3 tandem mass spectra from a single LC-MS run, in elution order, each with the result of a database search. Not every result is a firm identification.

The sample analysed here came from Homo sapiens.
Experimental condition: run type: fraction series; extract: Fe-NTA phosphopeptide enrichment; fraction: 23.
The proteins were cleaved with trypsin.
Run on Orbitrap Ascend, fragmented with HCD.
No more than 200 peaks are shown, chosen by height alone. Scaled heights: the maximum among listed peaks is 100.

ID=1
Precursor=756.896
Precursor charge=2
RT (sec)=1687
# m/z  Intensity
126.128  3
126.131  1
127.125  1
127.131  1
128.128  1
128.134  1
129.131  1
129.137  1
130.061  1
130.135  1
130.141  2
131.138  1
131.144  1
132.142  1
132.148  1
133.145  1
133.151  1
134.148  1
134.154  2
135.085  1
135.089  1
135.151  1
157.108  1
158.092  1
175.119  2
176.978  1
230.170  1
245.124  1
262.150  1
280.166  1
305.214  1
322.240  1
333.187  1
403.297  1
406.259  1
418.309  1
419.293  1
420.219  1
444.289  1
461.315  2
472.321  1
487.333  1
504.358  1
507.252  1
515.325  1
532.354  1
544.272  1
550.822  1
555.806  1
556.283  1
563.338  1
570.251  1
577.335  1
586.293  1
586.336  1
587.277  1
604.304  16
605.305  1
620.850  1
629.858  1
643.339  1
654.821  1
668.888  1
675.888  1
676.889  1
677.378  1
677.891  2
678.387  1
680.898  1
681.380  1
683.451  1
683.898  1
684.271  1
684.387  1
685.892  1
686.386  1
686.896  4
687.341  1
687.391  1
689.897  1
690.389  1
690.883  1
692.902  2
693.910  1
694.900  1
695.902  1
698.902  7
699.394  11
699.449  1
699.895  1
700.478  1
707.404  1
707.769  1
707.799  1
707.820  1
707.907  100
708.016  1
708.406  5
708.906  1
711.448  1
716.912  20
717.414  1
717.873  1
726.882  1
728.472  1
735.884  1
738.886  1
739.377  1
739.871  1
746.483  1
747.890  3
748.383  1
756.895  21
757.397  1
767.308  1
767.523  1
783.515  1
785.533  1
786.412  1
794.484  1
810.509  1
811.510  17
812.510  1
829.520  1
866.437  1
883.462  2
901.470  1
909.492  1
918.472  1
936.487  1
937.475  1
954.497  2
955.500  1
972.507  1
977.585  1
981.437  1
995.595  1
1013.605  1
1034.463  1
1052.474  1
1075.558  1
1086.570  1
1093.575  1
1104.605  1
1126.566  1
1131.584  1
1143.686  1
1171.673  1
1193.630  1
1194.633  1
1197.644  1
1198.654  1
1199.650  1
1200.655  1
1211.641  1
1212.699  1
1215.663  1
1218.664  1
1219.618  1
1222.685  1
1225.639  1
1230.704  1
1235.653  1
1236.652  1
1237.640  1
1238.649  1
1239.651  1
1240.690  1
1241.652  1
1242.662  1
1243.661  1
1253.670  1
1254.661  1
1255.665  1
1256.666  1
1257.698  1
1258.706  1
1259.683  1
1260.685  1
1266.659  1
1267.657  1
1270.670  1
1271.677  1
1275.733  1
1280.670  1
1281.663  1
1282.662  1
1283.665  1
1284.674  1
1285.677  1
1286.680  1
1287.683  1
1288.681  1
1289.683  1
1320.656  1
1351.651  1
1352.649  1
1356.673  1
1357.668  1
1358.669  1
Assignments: 175.119 is y1, 262.150 is y2, 333.187 is y3, 420.219 is y4, 507.252 is y5, 604.304 is y6, 981.437 is y9, 1052.474 is y10, 461.315 is b1, 532.354 is b2, 728.472 is b4, 909.492 is b5, 1093.575 is b7, 157.108 is y1-H2O, 158.092 is y1-NH3, 245.124 is y2-NH3, 586.293 is y6-H2O, 587.277 is y6-NH3, 687.341 is y7-H3PO4, 767.308 is y7-H2O, 786.412 is y8-H3PO4, 883.462 is y9-H3PO4, 954.497 is y10-H3PO4, 1034.463 is y10-H2O, 515.325 is b2-NH3, 711.448 is b4-NH3, 811.510 is b5-H3PO4, 406.259 is b5-H3PO4++, 995.595 is b7-H3PO4, 1075.558 is b7-H2O, 577.335 is b9-H3PO4++, 1240.690 is b10-H3PO4, 1320.656 is b10-H2O, 620.850 is b10-H3PO4++, 504.358 is a2, 700.478 is a4, 707.907 is precursor-H3PO4++, 747.890 is precursor-H2O++, 748.383 is precursor-NH3++, 756.895 is precursor++, 305.214 is whole tag, 126.128 is tag reporter, 126.131 is tag reporter, 127.125 is tag reporter, 127.131 is tag reporter, 128.128 is tag reporter, 128.134 is tag reporter, 129.131 is tag reporter, 129.137 is tag reporter, 130.135 is tag reporter, 130.141 is tag reporter, 131.138 is tag reporter, 131.144 is tag reporter, 132.142 is tag reporter, 132.148 is tag reporter, 133.145 is tag reporter, 133.151 is tag reporter, 134.148 is tag reporter, 134.154 is tag reporter, 135.151 is tag reporter, 605.305 is y6 13C, 708.406 is precursor-H3PO4++ 13C, 708.906 is precursor-H3PO4++ 13C2, 757.397 is precursor++ 13C, 812.510 is b5-H3PO4 13C, 955.500 is y10-H3PO4 13C
Potential peptides: {"(tmtpro)-RAPVT(ph)PSSASR": "probable"}
Calculated mass: 1511.7782 Da
Organism: Homo sapiens
Residues whose order the peaks leave open: P3-V4

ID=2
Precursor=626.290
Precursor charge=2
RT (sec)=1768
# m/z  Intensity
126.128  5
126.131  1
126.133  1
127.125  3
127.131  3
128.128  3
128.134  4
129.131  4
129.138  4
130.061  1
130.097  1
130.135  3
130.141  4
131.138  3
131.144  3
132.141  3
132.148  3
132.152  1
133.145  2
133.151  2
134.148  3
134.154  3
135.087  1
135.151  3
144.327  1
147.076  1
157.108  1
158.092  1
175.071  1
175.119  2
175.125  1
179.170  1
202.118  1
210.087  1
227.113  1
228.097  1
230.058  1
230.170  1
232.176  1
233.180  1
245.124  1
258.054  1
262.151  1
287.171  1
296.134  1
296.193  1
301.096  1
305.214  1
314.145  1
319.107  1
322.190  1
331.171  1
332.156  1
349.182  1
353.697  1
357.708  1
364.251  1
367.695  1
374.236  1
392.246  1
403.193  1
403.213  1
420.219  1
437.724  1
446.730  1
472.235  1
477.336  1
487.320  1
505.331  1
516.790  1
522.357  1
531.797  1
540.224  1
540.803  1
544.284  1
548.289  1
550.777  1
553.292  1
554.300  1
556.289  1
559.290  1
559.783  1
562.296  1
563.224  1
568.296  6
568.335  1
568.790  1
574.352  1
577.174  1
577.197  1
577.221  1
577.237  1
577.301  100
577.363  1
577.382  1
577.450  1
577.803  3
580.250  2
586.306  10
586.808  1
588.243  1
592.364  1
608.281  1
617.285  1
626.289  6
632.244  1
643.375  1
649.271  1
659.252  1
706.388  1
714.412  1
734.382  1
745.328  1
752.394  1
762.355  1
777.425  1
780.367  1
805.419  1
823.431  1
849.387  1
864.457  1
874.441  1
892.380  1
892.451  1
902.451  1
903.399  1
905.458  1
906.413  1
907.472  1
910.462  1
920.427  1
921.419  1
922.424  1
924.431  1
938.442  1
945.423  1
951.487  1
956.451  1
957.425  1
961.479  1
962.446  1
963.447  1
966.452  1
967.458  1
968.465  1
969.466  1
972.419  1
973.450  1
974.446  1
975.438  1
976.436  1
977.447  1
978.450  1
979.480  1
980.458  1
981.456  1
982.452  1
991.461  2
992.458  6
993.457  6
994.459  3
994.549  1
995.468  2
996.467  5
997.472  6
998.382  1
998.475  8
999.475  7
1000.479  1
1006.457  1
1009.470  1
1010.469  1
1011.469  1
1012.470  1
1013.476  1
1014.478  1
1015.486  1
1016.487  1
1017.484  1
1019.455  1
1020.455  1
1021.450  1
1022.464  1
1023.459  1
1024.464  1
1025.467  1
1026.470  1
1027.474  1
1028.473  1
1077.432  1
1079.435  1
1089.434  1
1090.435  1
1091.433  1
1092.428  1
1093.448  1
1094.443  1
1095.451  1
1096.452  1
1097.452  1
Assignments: 175.119 is y1, 262.151 is y2, 349.182 is y3, 420.219 is y4, 580.250 is y5, 780.367 is y7, 903.399 is b5, 157.108 is y1-H2O, 158.092 is y1-NH3, 245.124 is y2-NH3, 331.171 is y3-H2O, 332.156 is y3-NH3, 403.193 is y4-NH3, 563.224 is y5-NH3, 649.271 is y6-H2O, 762.355 is y7-H2O, 487.320 is b2-H3PO4, 574.352 is b3-H3PO4, 734.382 is b4-H3PO4, 805.419 is b5-H3PO4, 892.451 is b6-H3PO4, 972.419 is b6-H2O, 979.480 is b7-H3PO4, 577.301 is precursor-H3PO4++, 617.285 is precursor-H2O++, 626.289 is precursor++, 147.076 is int(SS-CO), 175.071 is int(SS), 301.096 is int(SC(cam)A-H2O), 319.107 is int(SC(cam)A), 305.214 is whole tag, 126.128 is tag reporter, 126.131 is tag reporter, 126.133 is tag reporter, 127.125 is tag reporter, 127.131 is tag reporter, 128.128 is tag reporter, 128.134 is tag reporter, 129.131 is tag reporter, 129.138 is tag reporter, 130.135 is tag reporter, 130.141 is tag reporter, 131.138 is tag reporter, 131.144 is tag reporter, 132.141 is tag reporter, 132.148 is tag reporter, 132.152 is tag reporter, 133.145 is tag reporter, 133.151 is tag reporter, 134.148 is tag reporter, 134.154 is tag reporter, 135.151 is tag reporter
Potential peptides: {"(tmtpro)-S(ph)LSC(cam)ASSR": "uncertain", "(tmtpro)-SLS(ph)C(cam)ASSR": "uncertain"}
Organism: Homo sapiens

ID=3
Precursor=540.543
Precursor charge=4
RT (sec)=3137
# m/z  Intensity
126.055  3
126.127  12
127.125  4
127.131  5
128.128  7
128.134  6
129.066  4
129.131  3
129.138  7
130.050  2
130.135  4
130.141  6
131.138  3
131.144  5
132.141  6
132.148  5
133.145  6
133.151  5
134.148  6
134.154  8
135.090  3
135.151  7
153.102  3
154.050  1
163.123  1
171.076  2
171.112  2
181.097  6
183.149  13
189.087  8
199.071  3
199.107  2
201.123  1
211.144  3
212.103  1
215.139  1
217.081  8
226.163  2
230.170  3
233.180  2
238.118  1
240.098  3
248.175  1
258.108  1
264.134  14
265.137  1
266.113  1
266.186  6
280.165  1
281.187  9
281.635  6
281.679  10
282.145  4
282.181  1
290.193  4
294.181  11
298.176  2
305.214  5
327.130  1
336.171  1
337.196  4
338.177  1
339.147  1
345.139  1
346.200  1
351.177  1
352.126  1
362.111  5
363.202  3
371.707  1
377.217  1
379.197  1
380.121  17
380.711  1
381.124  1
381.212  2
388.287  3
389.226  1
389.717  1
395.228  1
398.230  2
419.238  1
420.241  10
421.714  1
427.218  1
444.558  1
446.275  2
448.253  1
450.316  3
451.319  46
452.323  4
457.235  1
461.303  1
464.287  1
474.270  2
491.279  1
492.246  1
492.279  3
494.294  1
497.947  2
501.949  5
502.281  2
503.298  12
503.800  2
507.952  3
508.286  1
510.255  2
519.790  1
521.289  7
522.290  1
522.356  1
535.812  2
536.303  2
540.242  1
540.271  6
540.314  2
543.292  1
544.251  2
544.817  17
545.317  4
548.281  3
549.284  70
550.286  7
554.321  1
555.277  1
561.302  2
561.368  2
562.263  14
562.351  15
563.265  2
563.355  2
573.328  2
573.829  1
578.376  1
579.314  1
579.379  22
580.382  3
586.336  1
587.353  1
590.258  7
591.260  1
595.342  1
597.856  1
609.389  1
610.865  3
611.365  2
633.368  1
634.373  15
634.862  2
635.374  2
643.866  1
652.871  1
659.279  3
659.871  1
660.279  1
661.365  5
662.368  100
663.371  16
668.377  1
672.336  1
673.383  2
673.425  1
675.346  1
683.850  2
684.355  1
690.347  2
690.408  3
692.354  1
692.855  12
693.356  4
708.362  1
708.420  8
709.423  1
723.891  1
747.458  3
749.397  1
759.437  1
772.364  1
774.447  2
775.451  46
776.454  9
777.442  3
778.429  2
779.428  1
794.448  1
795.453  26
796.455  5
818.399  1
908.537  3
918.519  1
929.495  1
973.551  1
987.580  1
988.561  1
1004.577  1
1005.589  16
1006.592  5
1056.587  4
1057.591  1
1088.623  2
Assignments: 451.319 is y1, 226.163 is y1++, 579.379 is y2, 290.193 is y2++, 708.420 is y3, 795.453 is y4, 398.230 is y4++, 908.537 is y5, 1005.589 is y6, 503.298 is y6++, 692.855 is y9++, 749.397 is y10++, 420.241 is b1, 549.284 is b2, 662.368 is b3, 775.451 is b4, 973.551 is b6, 561.368 is y2-H2O, 562.351 is y2-NH3, 281.679 is y2-NH3++, 690.408 is y3-H2O, 346.200 is y3-NH3++, 777.442 is y4-H2O, 778.429 is y4-NH3, 389.226 is y4-H2O++, 389.717 is y4-NH3++, 987.580 is y6-H2O, 988.561 is y6-NH3, 494.294 is y6-H2O++, 1088.623 is y7-H3PO4, 544.817 is y7-H3PO4++, 595.342 is y8-H3PO4++, 643.866 is y9-H3PO4++, 683.850 is y9-H2O++, 1056.587 is b7-H3PO4, 521.289 is a2, 634.373 is a3, 747.458 is a4, 171.112 is int(PT-CO), 181.097 is int(PT-H2O), 183.149 is int(LP-CO), 189.087 is int(SE-CO), 199.071 is int(SE-H2O), 199.107 is int(PT), 201.123 is int(IS), 211.144 is int(LP), 217.081 is int(SE), 240.098 is int(EQ-H2O), 258.108 is int(EQ), 280.165 is int(PIS-H2O), 298.176 is int(PIS), 327.130 is int(SEQ-H2O), 345.139 is int(SEQ), 362.111 is int(PTT(ph)-H2O), 380.121 is int(PTT(ph)), 427.218 is int(PISE), 555.277 is int(PISEQ), 590.258 is int(PTT(ph)PI), 305.214 is whole tag, 126.127 is tag reporter, 127.125 is tag reporter, 127.131 is tag reporter, 128.128 is tag reporter, 128.134 is tag reporter, 129.131 is tag reporter, 129.138 is tag reporter, 130.135 is tag reporter, 130.141 is tag reporter, 131.138 is tag reporter, 131.144 is tag reporter, 132.141 is tag reporter, 132.148 is tag reporter, 133.145 is tag reporter, 133.151 is tag reporter, 134.148 is tag reporter, 134.154 is tag reporter, 135.151 is tag reporter, 282.181 is y2-NH3++ 13C, 381.124 is int(PTT(ph)) 13C, 452.323 is y1 13C, 503.800 is y6++ 13C, 522.290 is a2 13C, 545.317 is y7-H3PO4++ 13C, 550.286 is b2 13C, 563.355 is y2-NH3 13C, 580.382 is y2 13C, 591.260 is int(PTT(ph)PI) 13C, 635.374 is a3 13C, 663.371 is b3 13C, 684.355 is y9-H2O++ 13C, 693.356 is y9++ 13C, 709.423 is y3 13C, 776.454 is b4 13C, 779.428 is y4-NH3 13C, 796.455 is y4 13C, 1006.592 is y6 13C, 1057.591 is b7-H3PO4 13C
Potential peptides: {"(tmtpro)-DEILPTT(ph)PISEQK(tmtpro)": "probable"}
Calculated mass: 2158.1420 Da
Organism: Homo sapiens
Residues whose order the peaks leave open: P5-T6